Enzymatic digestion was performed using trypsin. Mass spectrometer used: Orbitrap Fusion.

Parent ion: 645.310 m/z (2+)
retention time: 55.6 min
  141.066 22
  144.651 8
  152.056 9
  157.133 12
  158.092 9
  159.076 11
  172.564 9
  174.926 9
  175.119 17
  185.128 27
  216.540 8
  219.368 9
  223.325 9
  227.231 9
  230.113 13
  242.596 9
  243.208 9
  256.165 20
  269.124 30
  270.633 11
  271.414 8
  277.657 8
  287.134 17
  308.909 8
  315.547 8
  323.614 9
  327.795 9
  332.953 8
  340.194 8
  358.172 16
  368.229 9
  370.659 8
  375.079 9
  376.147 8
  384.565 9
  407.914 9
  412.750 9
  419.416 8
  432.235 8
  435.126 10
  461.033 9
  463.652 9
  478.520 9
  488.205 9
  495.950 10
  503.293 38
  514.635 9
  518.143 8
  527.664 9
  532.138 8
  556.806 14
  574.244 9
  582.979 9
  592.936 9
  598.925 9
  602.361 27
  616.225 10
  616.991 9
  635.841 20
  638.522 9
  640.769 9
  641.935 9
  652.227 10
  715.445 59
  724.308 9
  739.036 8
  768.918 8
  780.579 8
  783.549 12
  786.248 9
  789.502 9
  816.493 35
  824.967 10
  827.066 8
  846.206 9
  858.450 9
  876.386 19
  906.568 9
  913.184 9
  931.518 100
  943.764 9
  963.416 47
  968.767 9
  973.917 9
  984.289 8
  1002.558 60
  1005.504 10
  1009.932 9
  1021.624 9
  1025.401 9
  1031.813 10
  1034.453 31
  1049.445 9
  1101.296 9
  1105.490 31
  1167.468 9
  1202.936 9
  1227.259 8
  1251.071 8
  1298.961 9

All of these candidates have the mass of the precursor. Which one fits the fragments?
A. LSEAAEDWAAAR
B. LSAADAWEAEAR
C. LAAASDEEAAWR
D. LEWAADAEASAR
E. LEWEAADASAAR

The peptide is LAAASDEEAAWR (C).

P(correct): 0.99
Ions assigned: {"157.133": "a(2)", "158.092": "y(1)-NH3", "175.119": "y(1)", "185.128": "b(2)", "256.165": "b(3)", "432.235": "y(3)", "876.386": "y(7)", "963.416": "y(8)", "1034.453": "y(9)", "1105.490": "y(10)"}